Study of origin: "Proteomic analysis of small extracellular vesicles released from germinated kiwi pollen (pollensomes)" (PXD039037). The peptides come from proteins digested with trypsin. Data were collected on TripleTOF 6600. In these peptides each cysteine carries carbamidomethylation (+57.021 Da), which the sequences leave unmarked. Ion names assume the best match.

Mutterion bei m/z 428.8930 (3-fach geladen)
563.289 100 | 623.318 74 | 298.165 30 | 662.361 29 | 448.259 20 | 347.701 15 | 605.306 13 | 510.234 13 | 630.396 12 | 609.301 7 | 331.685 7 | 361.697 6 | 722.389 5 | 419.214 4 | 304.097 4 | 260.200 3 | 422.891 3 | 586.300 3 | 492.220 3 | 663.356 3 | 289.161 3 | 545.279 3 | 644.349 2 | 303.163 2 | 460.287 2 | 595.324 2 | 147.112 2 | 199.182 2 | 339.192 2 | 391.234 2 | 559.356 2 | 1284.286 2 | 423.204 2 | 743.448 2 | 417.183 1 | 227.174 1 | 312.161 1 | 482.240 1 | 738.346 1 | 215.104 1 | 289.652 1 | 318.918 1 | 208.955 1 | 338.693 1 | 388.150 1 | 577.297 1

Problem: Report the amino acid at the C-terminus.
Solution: Lysine (K)

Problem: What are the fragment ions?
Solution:
- 147.112: y1
- 260.200: y2
- 391.234: y3
- 448.259: y4
- 563.289: y5
- 662.361: y6
- 331.685: y6 2+
- 586.300: y11 2+
- 423.204: b4
- 510.234: b5
- 623.318: b6
- 312.161: b6 2+
- 722.389: b7
- 361.697: b7 2+
- 419.214: b8 2+
- 545.279: y5-H2O
- 644.349: y6-H2O
- 577.297: y11-H2O 2+
- 492.220: b5-H2O
- 605.306: b6-H2O
- 303.163: b6-H2O 2+
- 482.240: a5
- 595.324: a6
- 422.891: p-H2O 3+
- 215.104: internal VD
- 304.097: internal DGM
- 417.183: internal DGML

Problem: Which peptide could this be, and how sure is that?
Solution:
1. LGHDSLVDGMLK: 0.99